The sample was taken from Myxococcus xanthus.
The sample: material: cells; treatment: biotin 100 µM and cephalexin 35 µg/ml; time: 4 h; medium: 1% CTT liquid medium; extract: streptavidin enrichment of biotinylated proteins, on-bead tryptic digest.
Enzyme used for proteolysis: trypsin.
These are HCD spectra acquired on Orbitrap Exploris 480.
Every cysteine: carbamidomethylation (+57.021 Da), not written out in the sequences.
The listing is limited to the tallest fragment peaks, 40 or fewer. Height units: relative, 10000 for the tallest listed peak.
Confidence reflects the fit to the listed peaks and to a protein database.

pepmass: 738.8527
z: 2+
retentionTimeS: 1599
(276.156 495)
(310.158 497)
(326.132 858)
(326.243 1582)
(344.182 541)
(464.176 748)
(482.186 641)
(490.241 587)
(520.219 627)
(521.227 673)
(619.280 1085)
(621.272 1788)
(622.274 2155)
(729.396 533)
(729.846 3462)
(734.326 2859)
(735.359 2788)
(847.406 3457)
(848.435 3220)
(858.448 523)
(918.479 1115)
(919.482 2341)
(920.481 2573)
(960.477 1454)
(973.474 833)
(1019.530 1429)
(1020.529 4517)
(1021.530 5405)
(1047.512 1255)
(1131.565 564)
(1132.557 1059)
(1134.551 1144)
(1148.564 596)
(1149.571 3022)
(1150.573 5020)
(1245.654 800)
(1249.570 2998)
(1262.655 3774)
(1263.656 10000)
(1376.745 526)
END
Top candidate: QVDSSLLDEWER
P(correct): 0.99
Modifications: none; Chemical formula: C63H97N17O24; Theoretical neutral mass: 1475.6892 Da; Precursor mass error: +1.1 ppm; Cleavages seen: 7 of 11; Measured neutral mass: 1475.691 Da
Fragment ions: 729.85 = precursor-H2O++ | 847.41 = y6+ | 1249.57 = y10+ | 960.48 = y7+ | 1047.51 = y8+ | 1134.55 = y9+ | 619.28 = y4+ | 326.13 = b3-NH3+ | 490.24 = y3+
Probably mixed in: VILETALLTDEEK [z=2] - 276.16 = y2+ | 326.24 = b3+ | 621.27 = y5+ | 918.48 = y8+ | 1019.53 = y9+ | 1148.56 = y10+